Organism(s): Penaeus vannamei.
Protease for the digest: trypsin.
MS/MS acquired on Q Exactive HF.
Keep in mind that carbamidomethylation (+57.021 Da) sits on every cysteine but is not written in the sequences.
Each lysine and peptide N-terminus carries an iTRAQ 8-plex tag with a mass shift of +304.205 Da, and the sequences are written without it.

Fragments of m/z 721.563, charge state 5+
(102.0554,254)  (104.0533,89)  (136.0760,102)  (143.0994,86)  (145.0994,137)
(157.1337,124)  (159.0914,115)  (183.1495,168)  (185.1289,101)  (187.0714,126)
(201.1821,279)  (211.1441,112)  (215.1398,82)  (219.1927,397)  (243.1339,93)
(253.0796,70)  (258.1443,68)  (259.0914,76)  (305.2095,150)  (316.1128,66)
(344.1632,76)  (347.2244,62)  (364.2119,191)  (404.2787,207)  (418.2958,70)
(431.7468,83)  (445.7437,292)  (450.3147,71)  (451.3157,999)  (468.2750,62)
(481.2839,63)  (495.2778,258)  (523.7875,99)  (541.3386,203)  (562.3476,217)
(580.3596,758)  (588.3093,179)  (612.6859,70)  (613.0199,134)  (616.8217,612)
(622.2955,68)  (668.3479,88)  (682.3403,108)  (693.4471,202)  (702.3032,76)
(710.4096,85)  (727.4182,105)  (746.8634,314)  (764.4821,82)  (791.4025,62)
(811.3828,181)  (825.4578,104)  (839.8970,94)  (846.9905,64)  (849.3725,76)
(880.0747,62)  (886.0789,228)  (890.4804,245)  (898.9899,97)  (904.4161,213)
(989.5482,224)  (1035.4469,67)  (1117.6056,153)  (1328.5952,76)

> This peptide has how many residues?
Residue count: 26.

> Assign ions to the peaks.
* 102.0554 = immonium E
* 104.0533 = immonium M
* 136.0760 = immonium Y
* 157.1337 = internal LA-CO
* 159.0914 = immonium W
* 185.1289 = internal LA
* 187.0714 = internal GE
* 215.1398 = internal LE-CO
* 243.1339 = internal LE
* 259.0914 = internal EE
* 305.2095 = intact tag
* 316.1128 = internal EEG
* 347.2244 = y3^2
* 364.2119 = b3^2
* 404.2787 = b1
* 445.7437 = b4^2
* 451.3157 = y1
* 495.2778 = b5^2
* 523.7875 = b6^2
* 541.3386 = b2
* 562.3476 = y2-H2O
* 580.3596 = y2
* 588.3093 = b7^2
* 616.8217 = b8^2
* 682.3403 = b9^2
* 693.4471 = y3
* 710.4096 = y10^2
* 727.4182 = b3
* 746.8634 = b10^2
* 764.4821 = y4
* 811.3828 = b11^2
* 825.4578 = y12^2
* 839.8970 = b12^2
* 886.0789 = b20^3
* 890.4804 = b4
* 898.9899 = y13^2
* 904.4161 = b13^2
* 989.5482 = b5
* 1328.5952 = b20^2

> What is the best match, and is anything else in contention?
VHWYVGEGMEEGEFTEAREDLAALEK
Est. probability: 99%
Runners-up: nothing close

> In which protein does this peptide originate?
Tubulin alpha chain (C7M84_012671, A0A3R7PK45), residues 405 to 430; the same sequence is also encoded elsewhere (other genes: 2).